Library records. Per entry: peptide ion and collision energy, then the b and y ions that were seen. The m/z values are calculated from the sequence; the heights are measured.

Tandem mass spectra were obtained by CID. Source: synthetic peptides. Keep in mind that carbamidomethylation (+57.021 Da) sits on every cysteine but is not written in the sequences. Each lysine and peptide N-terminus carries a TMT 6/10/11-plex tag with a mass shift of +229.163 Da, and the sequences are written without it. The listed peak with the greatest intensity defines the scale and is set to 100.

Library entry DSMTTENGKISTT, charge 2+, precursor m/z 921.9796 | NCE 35
345.1971 21 b1
432.2292 9 b2
563.2697 14 b3
664.3173 14 b4
711.8686 100 b9 2+
765.3651 8 b5
768.4106 80 b10 2+
778.4872 5 y5
811.9266 56 b11 2+
835.5087 23 y6
862.4505 60 b12 2+
894.4076 25 b6
949.5516 23 y7
1008.4506 13 b7
1065.4720 6 b8
1078.5941 15 y8
1179.6418 19 y9
1280.6896 16 y10
1411.7300 6 y11
1498.7621 19 y12
1535.8140 1 b10

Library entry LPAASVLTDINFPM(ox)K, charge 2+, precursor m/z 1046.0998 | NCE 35
343.2543 49 b1
376.2757 24 y1
440.3070 3 b2
511.3441 16 b3
523.3112 2 y2
555.2968 7 y7 2+
582.3813 26 b4
620.3639 72 y3
669.4133 33 b5
755.4128 11 y11 2+
767.4323 27 y4
768.4817 55 b6
874.9764 22 y14 2+
881.4752 95 y5
982.6135 30 b8
994.5593 73 y6
1097.6404 100 b9
1109.5863 27 y7
1210.7245 76 b10
1323.7180 40 y9
1324.7673 60 b11
1422.7864 12 y10
1471.8358 73 b12
1509.8185 15 y11
1568.8885 1 b13
1580.8556 7 y12
1651.8927 6 y13
1715.9240 4 b14
1748.9454 59 y14

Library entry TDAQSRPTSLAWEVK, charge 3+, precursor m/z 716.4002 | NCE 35
331.2179 4 b1
376.2757 19 y1
431.2552 2 y5 2+
444.7405 9 b6 2+
446.2448 39 b2
475.3441 32 y2
517.2819 4 b3
531.3133 1 y7 2+
543.7907 1 b8 2+
587.3067 14 b9 2+
604.3867 18 y3
630.3635 4 y9 2+
643.8488 11 b10 2+
645.3405 12 b4
679.3673 21 b11 2+
708.4141 3 y10 2+
732.3726 6 b5
751.9301 5 y11 2+
772.4069 15 b12 2+
790.4661 23 y4
815.9594 4 y12 2+
836.9282 53 b13 2+
851.4779 100 y13 2+
861.5032 12 y5
886.4625 16 b14 2+
888.4736 4 b6
908.9914 16 y14 2+
974.5872 7 y6
985.5264 3 b7
1061.6193 3 y7
1162.6670 1 y8
1259.7197 10 y9
1357.7273 3 b11
1543.8066 1 b12

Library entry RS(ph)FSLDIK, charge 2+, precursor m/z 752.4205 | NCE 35
359.2390 3 y4 2+
376.2757 62 y1
386.2713 13 b1
402.7551 1 y5 2+
489.3598 100 y2
564.7863 2 b7 2+
604.3867 9 y3
717.4708 7 y4
787.3701 1 b4
804.5028 6 y5
900.4542 4 b5
951.5712 9 y6
1015.4811 52 b6
1118.5696 4 y7
1128.5652 44 b7

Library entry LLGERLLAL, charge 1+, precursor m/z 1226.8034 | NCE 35
343.2543 5 b1
456.3383 28 b2
513.3598 16 b3
585.4083 60 y5
642.4024 42 b4
714.4509 4 y6
771.4723 13 y7
798.5035 66 b5
884.5564 18 y8
911.5876 19 b6
1024.6716 36 b7
1095.7087 100 b8

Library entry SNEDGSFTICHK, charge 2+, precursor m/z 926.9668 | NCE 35
317.2022 3 b1
376.2757 20 y1
431.2452 5 b2
513.3347 15 y2
560.2878 13 b3
561.3024 2 y7 2+
589.8131 1 y8 2+
673.3653 34 y3
675.3147 100 b4
711.8479 1 y10 2+
732.3362 5 b5
739.3326 2 b11 2+
768.8693 2 y11 2+
786.4493 13 y4
819.3682 12 b6
887.4970 16 y5
966.4366 10 b7
1034.5654 9 y6
1067.4843 13 b8
1121.5975 4 y7
1178.6189 91 y8
1180.5684 17 b9
1293.6459 11 y9
1340.5990 10 b10
1422.6885 2 y10
1477.6580 9 b11
1536.7314 3 y11

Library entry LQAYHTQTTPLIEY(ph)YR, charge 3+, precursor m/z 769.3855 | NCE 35
338.1823 1 y2
343.2543 1 b1
421.7397 13 b5 2+
471.3128 6 b2
472.2636 22 b6 2+
517.2413 8 y7 2+
536.2928 21 b7 2+
542.3500 9 b3
567.7652 2 y8 2+
581.2119 8 y3
586.8167 19 b8 2+
637.3406 22 b9 2+
685.8669 1 b10 2+
705.4133 24 b4
710.2545 13 y4
732.8422 6 y11 2+
742.4089 31 b11 2+
798.9510 8 b12 2+
801.3716 3 y12 2+
823.3386 14 y5
842.4722 19 b5
863.4723 6 b13 2+
936.4227 6 y6
943.5199 6 b6
984.9871 2 b14 2+
1033.4755 100 y7
1066.5188 4 b15 2+
1071.5785 2 b7
1134.5231 17 y8
1235.5708 16 y9
1273.6738 2 b9
1464.6770 3 y11

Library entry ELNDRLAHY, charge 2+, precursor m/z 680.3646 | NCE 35
319.1401 10 y2
359.2128 11 b1
390.1772 3 y3
429.2375 8 b5 2+
444.7198 1 y7 2+
472.2969 6 b2
485.7796 3 b6 2+
501.2618 1 y8 2+
503.2613 4 y4
521.2982 10 b7 2+
586.3398 4 b3
589.8276 100 b8 2+
659.3624 51 y5
701.3668 49 b4
774.3893 3 y6
857.4678 6 b5
888.4323 7 y7
970.5519 2 b6
1001.5163 13 y8
1041.5890 13 b7

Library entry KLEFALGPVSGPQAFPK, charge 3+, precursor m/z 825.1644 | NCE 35
376.2757 11 y1
415.2810 7 b3 2+
458.7763 19 y6 2+
473.3285 100 y2
487.2870 3 y7 2+
488.8152 8 b4 2+
524.3338 20 b5 2+
530.8030 7 y8 2+
580.3373 1 y9 2+
580.8758 31 b6 2+
587.4281 1 b1
609.3865 47 b7 2+
620.3969 43 y3
628.8636 27 y10 2+
657.3744 15 y11 2+
657.9129 14 b8 2+
691.4340 21 y4
700.5121 1 b2
707.4471 76 b9 2+
713.9164 8 y12 2+
749.4350 3 y13 2+
750.9631 50 b10 2+
779.4739 54 b11 2+
829.5547 3 b3
892.0295 34 b13 2+
916.5453 40 y6
927.5481 77 b14 2+
973.5668 36 y7
976.6232 4 b4
1001.0823 93 b15 2+
1047.6603 12 b5
1049.6086 1 b16 2+
1060.5989 32 y8
1159.6672 8 y9
1160.7444 28 b6
1217.7659 23 b7
1256.7201 10 y10
1313.7415 10 y11
1314.8186 4 b8
1413.8870 16 b9
1426.8256 1 y12
1500.9191 8 b10
1557.9404 13 b11

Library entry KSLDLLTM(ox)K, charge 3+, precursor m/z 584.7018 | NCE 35
376.2757 5 y1
451.7892 100 b4 2+
508.3312 16 b5 2+
523.3112 5 y2
564.8733 37 b6 2+
615.3971 5 b7 2+
624.3588 11 y3
850.5269 16 y5

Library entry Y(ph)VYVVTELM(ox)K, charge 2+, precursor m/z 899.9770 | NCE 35
376.2757 66 y1
433.7464 2 y5 2+
473.1999 50 b1
523.3112 11 y2
532.8148 2 y7 2+
572.2683 100 b2
636.3952 31 y3
663.8807 5 y9 2+
735.3316 41 b3
765.4378 17 y4
834.4000 83 b4
866.4855 71 y5
933.4684 78 b5
965.5539 45 y6
1034.5161 4 b6
1064.6223 24 y7
1163.5587 43 b7
1227.6857 26 y8
1276.6428 27 b8
1326.7540 13 y9
1423.6782 10 b9

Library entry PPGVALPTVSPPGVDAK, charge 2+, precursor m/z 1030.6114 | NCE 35
376.2757 6 y1
447.3128 48 y2
481.2972 7 b3
562.3398 10 y3
580.3656 22 b4
651.4027 52 b5
661.4082 2 y4
718.4297 5 y5
764.4868 97 b6
815.4824 16 y6
861.5396 2 b7
912.5352 76 y7
962.5872 10 b8
999.5672 48 y8
1061.6556 27 b9
1098.6356 5 y9
1148.6876 52 b10
1199.6833 4 y10
1245.7405 2 b11
1296.7361 100 y11
1399.8147 2 b13
1409.8202 16 y12
1480.8573 16 y13
1498.8831 5 b14
1579.9257 1 y14
1613.9100 36 b15
1636.9471 1 y15
1684.9471 5 b16
1733.9999 8 y16